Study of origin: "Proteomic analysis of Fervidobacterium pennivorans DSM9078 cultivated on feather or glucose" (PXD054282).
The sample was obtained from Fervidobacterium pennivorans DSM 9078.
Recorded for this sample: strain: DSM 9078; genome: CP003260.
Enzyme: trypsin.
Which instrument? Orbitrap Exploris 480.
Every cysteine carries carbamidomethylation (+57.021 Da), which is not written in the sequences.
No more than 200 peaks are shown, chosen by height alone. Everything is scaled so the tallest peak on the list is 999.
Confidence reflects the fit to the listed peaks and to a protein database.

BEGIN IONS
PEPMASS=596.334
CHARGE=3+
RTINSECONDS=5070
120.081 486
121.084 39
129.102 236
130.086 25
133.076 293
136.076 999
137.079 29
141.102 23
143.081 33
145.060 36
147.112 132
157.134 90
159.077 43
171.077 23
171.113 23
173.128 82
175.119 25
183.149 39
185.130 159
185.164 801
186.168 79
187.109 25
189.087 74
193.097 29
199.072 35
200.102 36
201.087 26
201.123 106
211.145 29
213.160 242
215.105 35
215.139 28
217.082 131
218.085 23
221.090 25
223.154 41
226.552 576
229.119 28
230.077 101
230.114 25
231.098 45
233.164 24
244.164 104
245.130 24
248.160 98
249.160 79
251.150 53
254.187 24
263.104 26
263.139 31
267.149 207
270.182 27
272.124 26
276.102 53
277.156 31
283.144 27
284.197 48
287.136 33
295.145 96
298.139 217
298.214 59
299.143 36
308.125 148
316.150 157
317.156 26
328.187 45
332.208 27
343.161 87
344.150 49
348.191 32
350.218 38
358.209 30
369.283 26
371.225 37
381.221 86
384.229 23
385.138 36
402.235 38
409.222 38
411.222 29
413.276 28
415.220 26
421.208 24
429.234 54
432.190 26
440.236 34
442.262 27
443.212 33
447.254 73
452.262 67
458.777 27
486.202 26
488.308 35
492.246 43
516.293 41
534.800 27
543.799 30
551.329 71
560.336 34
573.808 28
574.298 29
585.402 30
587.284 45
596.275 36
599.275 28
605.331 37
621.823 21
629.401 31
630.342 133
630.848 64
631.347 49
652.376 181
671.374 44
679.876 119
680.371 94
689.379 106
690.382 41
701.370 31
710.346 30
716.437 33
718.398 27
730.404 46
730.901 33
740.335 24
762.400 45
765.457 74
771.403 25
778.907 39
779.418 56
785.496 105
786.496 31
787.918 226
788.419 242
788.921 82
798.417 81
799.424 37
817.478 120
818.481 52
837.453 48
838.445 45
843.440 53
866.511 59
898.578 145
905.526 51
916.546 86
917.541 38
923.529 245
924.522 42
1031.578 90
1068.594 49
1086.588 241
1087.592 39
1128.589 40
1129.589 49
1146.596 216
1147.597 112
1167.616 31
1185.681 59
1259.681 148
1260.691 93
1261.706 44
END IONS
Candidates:
* LVDTVLDDVKELAQTK (high)
Mods: none
Formula: C78H135N19O28
Calculated mass: 1785.9724 Da
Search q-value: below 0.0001
From protein: histidine kinase (Ferpe_1800, H9UEB0)
Precursor neutral mass: 1785.980 Da
Fragment ions: 129.102 y1-H2O | 130.086 y1-NH3 | 147.112 y1 | 185.164 a2 | 186.168 a2 13C | 213.160 b2 | 248.160 y2 | 298.139 internal-VDT-H2O | 299.143 internal-VDT-H2O 13C | 316.150 internal-VDT | 317.156 internal-VDT 13C | 328.187 b3 | 358.209 y3-H2O | 371.225 internal-KEL | 411.222 b4-H2O | 415.220 internal-VDTV | 429.234 b4 | 443.212 internal-VLDD | 447.254 y4 | 458.777 y8 2+ | 516.293 y9 2+ | 560.336 y5 | 573.808 y10 2+ | 621.823 y11-NH3 2+ | 630.342 y11 2+ | 630.848 y11 2+ 13C | 631.347 y11 2+ 13C2 | 671.374 y6-H2O | 679.876 y12 2+ | 689.379 y6 | 690.382 y6 13C | 730.404 y13 2+ | 730.901 y13 2+ 13C | 778.907 y14-H2O 2+ | 787.918 y14 2+ | 788.419 y14 2+ 13C | 788.921 y14 2+ 13C2 | 817.478 y7 | 818.481 y7 13C | 837.453 y15 2+ | 916.546 y8 | 1031.578 y9 | 1128.589 y10-H2O | 1129.589 y10-H2O 13C | 1146.596 y10 | 1147.597 y10 13C | 1259.681 y11 | 1260.691 y11 13C
Likely co-fragmented peptide: SGYLALVYGTLTVAHPK/3 at m/z 597.33, with 145.060 b2 | 244.164 y2 | 308.125 b3 | 381.221 y3 | 421.208 b4 | 452.262 y4 | 492.246 b5 | 551.329 y5 | 605.331 b6 | 652.376 y6 | 765.457 y7 | 866.511 y8 | 923.529 y9 | 1086.588 y10